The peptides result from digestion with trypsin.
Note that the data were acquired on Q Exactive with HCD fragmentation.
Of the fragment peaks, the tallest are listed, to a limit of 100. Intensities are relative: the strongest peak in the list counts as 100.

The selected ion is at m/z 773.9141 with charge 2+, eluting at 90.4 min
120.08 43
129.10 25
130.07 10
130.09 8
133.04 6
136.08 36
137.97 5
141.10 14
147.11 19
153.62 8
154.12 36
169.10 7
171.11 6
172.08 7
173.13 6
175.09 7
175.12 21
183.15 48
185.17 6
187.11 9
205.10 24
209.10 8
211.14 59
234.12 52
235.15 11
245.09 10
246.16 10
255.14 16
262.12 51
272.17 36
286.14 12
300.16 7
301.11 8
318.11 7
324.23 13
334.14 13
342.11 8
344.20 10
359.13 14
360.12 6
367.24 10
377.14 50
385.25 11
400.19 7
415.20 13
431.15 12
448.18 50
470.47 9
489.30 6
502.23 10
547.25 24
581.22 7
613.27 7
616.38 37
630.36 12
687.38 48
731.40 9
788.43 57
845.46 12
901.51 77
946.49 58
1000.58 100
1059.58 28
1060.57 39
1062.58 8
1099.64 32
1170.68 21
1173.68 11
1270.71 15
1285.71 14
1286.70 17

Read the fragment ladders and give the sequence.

Precursor neutral mass is 1545.814 Da (m/z 773.9141, charge state 2+).

y ions: C-terminus first, starting mass water plus a proton (19.018):
y1 175.12: +156.10 = R
y2 272.17: +97.05 = P
y3 385.25: +113.08 = L/I
y ion 630.36: +245.11 = a gap that this step does not resolve
y ion 687.38: +57.02 = G
y ion 788.43: +101.05 = T
y ion 901.51: +113.08 = L/I
y ion 1000.58: +99.07 = V
y ion 1099.64: +99.06 = V
y ion 1170.68: +71.04 = A
y ion 1285.71: +115.03 = D
From the last y ion to the intact peptide (MH+): 261.11 = maybe F + N; order not shown

In the b series, reading runs from the N-terminus and begins at a proton (1.007):
b2 262.12: +261.11 = maybe F + N; order not shown
b3 377.14: +115.02 = D
b4 448.18: +71.04 = A
b5 547.25: +99.07 = V

Result: (261.11 Da)DAVVLTG(245.11 Da)LPR, incomplete where a mass is shown. Read L as L or I.

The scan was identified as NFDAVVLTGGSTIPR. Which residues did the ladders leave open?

NF accounts for the 261.11 gap (calc. 261.111).
GST accounts for the 245.11 gap (calc. 245.101).
Whole peptide: calculated 1545.815 Da, measured 1545.814.

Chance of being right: 99%
Fragment annotation: 120.08: imm(F), 171.11: AV internal, 175.12: y1, 183.15: IP-CO internal, 211.14: IP internal, 234.12: a2, 245.09: b2-NH3, 255.14: y2-NH3, 262.12: b2, 272.17: y2, 286.14: DAV internal, 334.14: FDA internal, 344.20: y7 2+, 359.13: b3-H2O, 360.12: b3-NH3, 377.14: b3, 385.25: y3, 431.15: b4-NH3, 448.18: b4, 547.25: b5, 630.36: y6, 687.38: y7, 788.43: y8, 901.51: y9, 1000.58: y10, 1099.64: y11, 1170.68: y12, 1285.71: y13, 1286.70: y13 M+1